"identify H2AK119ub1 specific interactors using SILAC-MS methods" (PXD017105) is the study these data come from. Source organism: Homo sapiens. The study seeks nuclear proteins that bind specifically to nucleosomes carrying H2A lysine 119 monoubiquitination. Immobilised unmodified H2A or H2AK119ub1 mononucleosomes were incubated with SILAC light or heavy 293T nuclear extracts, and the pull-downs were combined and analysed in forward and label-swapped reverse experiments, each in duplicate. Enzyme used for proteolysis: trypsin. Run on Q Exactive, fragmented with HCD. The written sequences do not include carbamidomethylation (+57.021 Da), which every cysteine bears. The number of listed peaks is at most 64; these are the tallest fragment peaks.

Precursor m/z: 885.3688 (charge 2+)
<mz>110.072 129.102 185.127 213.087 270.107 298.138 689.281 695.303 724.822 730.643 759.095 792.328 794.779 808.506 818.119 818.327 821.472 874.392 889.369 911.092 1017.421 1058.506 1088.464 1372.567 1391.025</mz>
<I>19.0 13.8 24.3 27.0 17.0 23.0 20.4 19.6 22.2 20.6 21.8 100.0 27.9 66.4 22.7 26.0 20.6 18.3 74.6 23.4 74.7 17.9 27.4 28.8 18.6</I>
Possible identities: {"ADPDGPEAQAEACSGER[+10.0083]": 0.90}
Mods: a heavy SILAC label on R17; Precursor error: +1.8 ppm; Intensity explained: 53%; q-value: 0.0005; Precursor neutral mass: 1768.723 Da
Annotated peaks: 185.127 (y1), 213.087 (internal DP), 270.107 (internal PDG), 298.138 (internal PEA), 689.281 (y6), 792.328 (y15(2+)), 818.327 (y7), 889.369 (y8), 1017.421 (y9), 1088.464 (y10)